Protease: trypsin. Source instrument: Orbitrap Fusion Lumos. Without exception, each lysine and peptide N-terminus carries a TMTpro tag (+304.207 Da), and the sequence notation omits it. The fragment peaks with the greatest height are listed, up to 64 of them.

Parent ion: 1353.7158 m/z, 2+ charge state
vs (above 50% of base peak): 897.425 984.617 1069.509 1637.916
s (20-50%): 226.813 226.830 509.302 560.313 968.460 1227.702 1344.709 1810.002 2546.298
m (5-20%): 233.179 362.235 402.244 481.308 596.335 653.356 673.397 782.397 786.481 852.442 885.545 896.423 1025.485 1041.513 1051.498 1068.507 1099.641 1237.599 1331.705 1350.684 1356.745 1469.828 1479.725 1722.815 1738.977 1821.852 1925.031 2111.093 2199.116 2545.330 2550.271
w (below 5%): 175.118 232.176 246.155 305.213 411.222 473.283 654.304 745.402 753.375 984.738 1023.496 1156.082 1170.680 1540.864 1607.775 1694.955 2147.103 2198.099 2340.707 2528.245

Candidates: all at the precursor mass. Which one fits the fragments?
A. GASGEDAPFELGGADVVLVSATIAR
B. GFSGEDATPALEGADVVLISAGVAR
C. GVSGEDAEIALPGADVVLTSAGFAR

Chosen: B (GFSGEDATPALEGADVVLISAGVAR).

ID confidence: confident, 99%
What each peak is:
ion	m/z
y1 +R	175.118
y2 +A	246.155
y4 +GV	402.244
y5 +A	473.283
y6 +S	560.313
y7 +I	673.397
y8 +L	786.481
y9 +V	885.545
y10 +V	984.617
y11 +D	1099.641
y12 +A	1170.680
y13 +G	1227.702
y14 +E	1356.745
y15 +L	1469.828
y16 +A	1540.864
y17 +P	1637.916
y18 +T	1738.977
y19 +A	1810.002
y20 +D	1925.031
y22 +GE	2111.093
b1 +G	362.235
b2 +F	509.302
b3 +S	596.335
b4 +G	653.356
b5 +E	782.397
b6 +D	897.425
b7 +A	968.460
b8 +T	1069.509
b10 +PA	1237.599
b11 +L	1350.684
b12 +E	1479.725
b14 +GA	1607.775
b15 +D	1722.815
b19	2147.103
b8-18	1051.498
a2	481.308
a8	1041.513
prec-18(2+)	1344.709
int. PALE	411.222
tag ion	305.213